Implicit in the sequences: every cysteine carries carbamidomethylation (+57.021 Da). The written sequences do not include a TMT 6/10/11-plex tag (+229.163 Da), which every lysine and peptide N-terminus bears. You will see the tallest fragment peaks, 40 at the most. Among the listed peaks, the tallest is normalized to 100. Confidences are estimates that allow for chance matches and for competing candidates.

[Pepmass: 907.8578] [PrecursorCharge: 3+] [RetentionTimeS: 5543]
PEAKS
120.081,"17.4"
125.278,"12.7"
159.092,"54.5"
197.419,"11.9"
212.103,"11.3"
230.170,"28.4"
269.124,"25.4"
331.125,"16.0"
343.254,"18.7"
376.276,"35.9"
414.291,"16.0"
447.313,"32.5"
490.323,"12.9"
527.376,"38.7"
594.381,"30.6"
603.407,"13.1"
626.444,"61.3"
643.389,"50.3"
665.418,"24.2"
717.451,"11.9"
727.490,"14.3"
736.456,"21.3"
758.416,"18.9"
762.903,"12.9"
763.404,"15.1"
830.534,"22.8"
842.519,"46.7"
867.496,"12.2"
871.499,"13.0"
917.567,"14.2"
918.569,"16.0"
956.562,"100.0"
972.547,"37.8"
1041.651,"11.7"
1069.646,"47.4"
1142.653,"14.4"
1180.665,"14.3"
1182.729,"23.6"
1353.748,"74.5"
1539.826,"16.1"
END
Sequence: IALVTDNIIWPNGITLDLLNQR
Confidence: 0.99
Modified residues: only the fixed ones; Molecular formula: C121[13C]4H206N31[15N]O35; Theoretical neutral mass: 2720.5428 Da; Share of listed intensity explained: 69%; Cleavages seen: 15 of 21; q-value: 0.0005; Protein: Low density lipoprotein receptor a (ldlra, A0A8C5A4S8); Position in protein: 553-574; Taxon: Gadus morhua; Measured neutral mass: 2720.552 Da; Residues the ladder does not order: P11-N12, G13-I14, L18-R22
Fragment assignments:
956.56: b7
1353.75: y12
626.44: b4
159.09: imm(W)
643.39: y5
1069.65: b8
842.52: b6
527.38: b3
972.55: y8
230.17: whole tag
269.12: int. PNG
1182.73: b9
758.42: y6
343.25: b1
1539.83: y13
331.13: int. TDN
414.29: b2
1142.65: y10
727.49: b5
871.50: y7
1041.65: a8
212.10: int. PN
Likely also present: LFIGGLSFDTNEESLMAAFAK, 3+, precursor 907.15. Ions: y1 376.28, y2 447.31, b2 490.32, y3 594.38, b3 603.41, y4 665.42, b5 717.45, y5 736.46, b6 830.53, y6 867.50, b7 917.57

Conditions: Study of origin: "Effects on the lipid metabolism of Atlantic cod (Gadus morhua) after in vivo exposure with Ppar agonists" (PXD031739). This one is from Gadus morhua. Conditions of this sample: material: liver. The digesting enzyme was trypsin. The spectra come from Q Exactive, and fragmentation was by HCD.